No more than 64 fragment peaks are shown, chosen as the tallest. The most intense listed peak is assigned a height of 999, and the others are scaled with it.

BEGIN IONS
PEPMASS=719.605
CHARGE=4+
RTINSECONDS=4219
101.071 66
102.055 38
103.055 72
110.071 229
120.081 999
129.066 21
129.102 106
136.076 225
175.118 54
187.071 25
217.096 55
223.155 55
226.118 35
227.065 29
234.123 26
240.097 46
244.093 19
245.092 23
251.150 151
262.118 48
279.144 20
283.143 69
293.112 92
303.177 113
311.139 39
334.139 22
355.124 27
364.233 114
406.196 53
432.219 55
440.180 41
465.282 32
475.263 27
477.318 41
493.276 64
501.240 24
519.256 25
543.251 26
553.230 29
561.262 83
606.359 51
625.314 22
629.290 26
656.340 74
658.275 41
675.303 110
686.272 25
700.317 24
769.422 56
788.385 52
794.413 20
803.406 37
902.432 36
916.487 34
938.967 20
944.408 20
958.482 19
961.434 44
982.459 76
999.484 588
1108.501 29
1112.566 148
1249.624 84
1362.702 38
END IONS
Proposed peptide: FNKEQQN[Deamidated]AFYEILHLPNLNEEQR, tentative, 40%; or FNKEQQ[Deamidated]NAFYEILHLPNLNEEQR, speculative, 30%; or FNKEQ[Deamidated]QNAFYEILHLPNLNEEQR, speculative, 25%
The fragments leave the site open.
Protein match: Immunoglobulin G-binding protein A (spa, P38507) | Precursor neutral mass: 2874.391 Da
Assignments (top candidate):
175.118 y1
303.177 y2
432.219 y3
561.262 y4
675.303 y5
788.385 y6
902.432 y7
999.484 y8
1112.566 y9
1249.624 y10
625.314 y10(2+)
1362.702 y11
262.118 b2
519.256 b4
961.434 b8
1108.501 b9
938.967 b15(2+)
543.251 y4-H2O
658.275 y5-NH3
982.459 y8-NH3
794.413 y13-NH3(2+)
245.092 b2-NH3
501.240 b4-H2O
944.408 b8-NH3
234.123 a2
187.071 N[Deamidated]A internal
223.155 LH-CO internal
244.093 QN[Deamidated] internal
251.150 LH internal
283.143 FY-CO internal
293.112 YE internal
311.139 FY internal
334.139 N[Deamidated]AF internal
364.233 ILH internal
406.196 YEI internal
440.180 FYE internal
477.318 ILHL internal
493.276 EILH internal
101.071 imm Q
102.055 imm E
110.071 imm H
120.081 imm F
136.076 imm Y

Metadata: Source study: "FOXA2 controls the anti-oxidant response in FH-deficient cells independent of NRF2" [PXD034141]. The origin of the sample is Mus musculus. Recorded for this sample: strain: Fh1fl/fl cell line; material: cells; genotype: wild type (Fh1 floxed); treatment: normal IgG pull-down; time: 48 hours culture; extract: RIME immunoprecipitation, on-bead tryptic digest. Protein cleavage by trypsin. Precursors were fragmented using HCD; instrument: Q Exactive HF.